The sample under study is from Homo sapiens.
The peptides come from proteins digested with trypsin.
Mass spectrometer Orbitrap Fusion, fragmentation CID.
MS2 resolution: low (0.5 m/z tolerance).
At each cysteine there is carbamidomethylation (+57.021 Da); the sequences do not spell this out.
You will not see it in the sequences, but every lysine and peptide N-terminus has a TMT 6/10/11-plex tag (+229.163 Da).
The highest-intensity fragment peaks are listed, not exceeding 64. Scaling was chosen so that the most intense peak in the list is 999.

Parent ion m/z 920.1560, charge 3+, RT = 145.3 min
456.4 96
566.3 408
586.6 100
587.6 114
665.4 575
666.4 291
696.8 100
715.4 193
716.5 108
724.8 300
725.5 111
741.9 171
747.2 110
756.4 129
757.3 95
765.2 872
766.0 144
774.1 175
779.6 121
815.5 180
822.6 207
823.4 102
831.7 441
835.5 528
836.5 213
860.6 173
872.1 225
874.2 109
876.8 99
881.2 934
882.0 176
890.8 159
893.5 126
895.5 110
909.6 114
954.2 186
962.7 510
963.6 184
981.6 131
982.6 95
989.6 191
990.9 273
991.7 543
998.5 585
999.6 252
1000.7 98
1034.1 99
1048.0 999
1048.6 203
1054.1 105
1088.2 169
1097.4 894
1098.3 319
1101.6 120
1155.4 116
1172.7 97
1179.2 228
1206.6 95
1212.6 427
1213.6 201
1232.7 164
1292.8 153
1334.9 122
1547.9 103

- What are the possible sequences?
  LIYQIENENTVDVYGIVYDLR
Chance of being right: 0.99
Not ruled out: none in contention

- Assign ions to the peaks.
  456.4: b2
566.3: y4
665.4: y5
666.4: y5 M+1
715.4: b10-H2O++
724.8: b10++
765.2: b11-H2O++
774.1: b11++
822.6: b12-H2O++
831.7: b12++
835.5: y7
836.5: y7 M+1
860.6: b5
872.1: b13-H2O++
881.2: b13++
962.7: b14++
989.6: b6
998.5: y8
999.6: y8 M+1
1048.0: b16++
1088.2: b17-H2O++
1097.4: b17++
1212.6: y10
1213.6: y10 M+1
1232.7: b8
1292.8: b20++